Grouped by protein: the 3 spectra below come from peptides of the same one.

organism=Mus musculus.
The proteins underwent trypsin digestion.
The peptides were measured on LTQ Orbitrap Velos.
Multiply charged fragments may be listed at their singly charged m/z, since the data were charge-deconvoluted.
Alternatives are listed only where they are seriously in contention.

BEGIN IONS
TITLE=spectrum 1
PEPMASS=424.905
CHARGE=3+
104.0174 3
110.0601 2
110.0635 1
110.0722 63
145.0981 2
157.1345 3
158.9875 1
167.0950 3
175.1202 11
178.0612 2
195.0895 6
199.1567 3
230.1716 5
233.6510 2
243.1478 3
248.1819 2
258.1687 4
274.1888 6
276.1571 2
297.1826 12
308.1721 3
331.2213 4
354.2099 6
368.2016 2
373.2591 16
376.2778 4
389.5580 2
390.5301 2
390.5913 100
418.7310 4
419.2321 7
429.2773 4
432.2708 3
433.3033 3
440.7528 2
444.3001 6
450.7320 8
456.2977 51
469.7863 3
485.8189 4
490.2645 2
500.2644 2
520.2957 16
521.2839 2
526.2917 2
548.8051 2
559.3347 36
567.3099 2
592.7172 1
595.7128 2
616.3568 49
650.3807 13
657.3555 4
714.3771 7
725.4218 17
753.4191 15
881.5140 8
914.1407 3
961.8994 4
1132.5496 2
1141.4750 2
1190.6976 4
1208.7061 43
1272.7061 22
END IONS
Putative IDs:
1. [+229.1629]-TLDGHM[+15.9949]VVR | secure, 99%
Peak labels: [(175.1202, "y1 +R"), (274.1888, "y2 +V"), (373.2591, "y3 +V"), (520.2957, "y4 +M[+15.9949]"), (657.3555, "y5 +H"), (714.3771, "y6 +G"), (331.2213, "b1 +[+229.1629]-T"), (444.3001, "b2 +L"), (559.3347, "b3 +D"), (616.3568, "b4 +G"), (753.4191, "b5 +H"), (450.7320, "b6++ +M[+15.9949]"), (500.2644, "b7++ +V"), (456.2977, "y4-CH4SO"), (650.3807, "y6-CH4SO"), (368.2016, "b5-H2O++"), (725.4218, "a5"), (419.2321, "precursor-NH3+++"), (1272.7061, "precursor"), (167.0950, "int(GH-CO)"), (195.0895, "int(GH)"), (110.0722, "imm. H"), (230.1716, "tag ion")]

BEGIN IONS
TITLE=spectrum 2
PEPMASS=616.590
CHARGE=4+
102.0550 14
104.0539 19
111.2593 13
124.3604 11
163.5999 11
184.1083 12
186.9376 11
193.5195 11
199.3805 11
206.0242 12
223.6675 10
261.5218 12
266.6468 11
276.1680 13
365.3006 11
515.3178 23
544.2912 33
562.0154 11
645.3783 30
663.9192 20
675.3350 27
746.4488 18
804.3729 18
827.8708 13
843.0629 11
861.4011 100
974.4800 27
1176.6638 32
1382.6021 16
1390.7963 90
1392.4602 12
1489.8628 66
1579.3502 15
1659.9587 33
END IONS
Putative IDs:
1. [+229.1629]-EANMEGIVTIM[+15.9949]GLK[+229.1629]PETR | secure, 99%
Peak labels: [(276.1680, "y2 +TR"), (515.3178, "y7++"), (1176.6638, "y8 +M[+15.9949]"), (645.3783, "y9++ +I"), (1390.7963, "y10 +T"), (1489.8628, "y11 +V"), (1659.9587, "y13 +GI"), (544.2912, "b3 +[+229.1629]-EAN"), (675.3350, "b4 +M"), (804.3729, "b5 +E"), (861.4011, "b6 +G"), (974.4800, "b7 +I"), (102.0550, "imm. E"), (104.0539, "imm. M")]

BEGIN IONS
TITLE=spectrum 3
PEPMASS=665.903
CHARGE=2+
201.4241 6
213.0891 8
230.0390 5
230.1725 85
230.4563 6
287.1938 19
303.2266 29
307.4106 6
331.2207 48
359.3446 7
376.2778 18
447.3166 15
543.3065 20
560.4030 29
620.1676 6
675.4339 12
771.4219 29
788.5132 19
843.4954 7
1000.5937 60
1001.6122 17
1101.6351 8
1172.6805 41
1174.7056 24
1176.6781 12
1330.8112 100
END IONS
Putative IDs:
1. [+229.1629]-TPDIDLAK[+229.1629] | secure, 99%
Peak labels: [(376.2778, "y1 +K[+229.1629]"), (447.3166, "y2 +A"), (560.4030, "y3 +L"), (675.4339, "y4 +D"), (788.5132, "y5 +I"), (1000.5937, "y7 +PD"), (331.2207, "b1 +[+229.1629]-T"), (543.3065, "b3 +PD"), (771.4219, "b5 +ID"), (303.2266, "a1"), (1330.8112, "precursor"), (213.0891, "int(PD)"), (230.1725, "tag ion")]

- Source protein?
  Neural cell adhesion molecule 1 (Ncam1, P13595).

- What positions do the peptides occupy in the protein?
  TLDGHMVVR (355-363), EANMEGIVTIMGLKPETR (555-572), TPDIDLAK (1030-1037).

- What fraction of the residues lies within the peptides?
  A total of 35 of 1115 residues (3%).